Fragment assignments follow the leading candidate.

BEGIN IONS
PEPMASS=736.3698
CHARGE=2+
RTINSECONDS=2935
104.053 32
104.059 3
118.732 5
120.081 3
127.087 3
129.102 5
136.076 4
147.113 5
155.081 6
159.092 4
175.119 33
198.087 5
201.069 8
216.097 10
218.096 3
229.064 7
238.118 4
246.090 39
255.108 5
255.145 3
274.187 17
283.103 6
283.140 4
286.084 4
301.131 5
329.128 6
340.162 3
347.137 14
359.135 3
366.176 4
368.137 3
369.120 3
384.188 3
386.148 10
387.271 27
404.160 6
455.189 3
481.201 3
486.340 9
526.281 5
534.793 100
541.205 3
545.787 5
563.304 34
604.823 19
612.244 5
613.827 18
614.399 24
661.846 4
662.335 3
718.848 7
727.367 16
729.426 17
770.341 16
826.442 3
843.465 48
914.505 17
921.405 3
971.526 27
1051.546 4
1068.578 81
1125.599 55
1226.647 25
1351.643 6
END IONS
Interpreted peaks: 175.119 y1+, 274.187 y2+, 387.271 y3+, 486.340 y4+, 614.399 y5+, 729.426 y6+, 843.465 y7+, 914.505 y8+, 971.526 y9+, 1068.578 y10+, 534.793 y10++, 1125.599 y11+, 563.304 y11++, 1226.647 y12+, 613.827 y12++, 246.090 b2+, 347.137 b3+, 404.160 b4+, 826.442 y7-NH3+, 1051.546 y10-NH3+, 526.281 y10-NH3++, 604.823 y12-H2O++, 661.846 y13-H2O++, 662.335 y13-NH3++, 229.064 b2-NH3+, 329.128 b3-H2O+, 386.148 b4-H2O+, 541.205 b6-NH3+, 612.244 b7-NH3+, 218.096 a2+, 727.367 prec-H2O++, 127.087 int(GP-CO), 155.081 int(GP), 198.087 int(NT-H2O), 216.097 int(NT), 283.140 int(GPGA), 340.162 int(PGAN), 455.189 int(PGAND), 104.053 imm(M)
Possible sequences:
1. MNTGPGANDQVLVR (99%)
Mods: none; Molecular formula: C60H102N20O21S; Monoisotopic mass: 1470.7249 Da; Precursor error: +0.1 ppm; Bonds covered: 12 of 13; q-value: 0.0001; Order not shown by the fragments: M1-N2

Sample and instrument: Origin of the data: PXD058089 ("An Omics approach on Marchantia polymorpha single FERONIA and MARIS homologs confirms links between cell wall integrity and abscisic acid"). Material from Marchantia polymorpha was analysed. Sample conditions: run type: fraction series; material: thallus with rhizoids; pooled conditions: Tak-1, Tak-2, Mpfer-1, Mpmri-1; extract: strong cation exchange fractionation; fraction: SCX fraction 5. Cleavage enzyme: trypsin. Run on Q Exactive Plus, fragmented with HCD.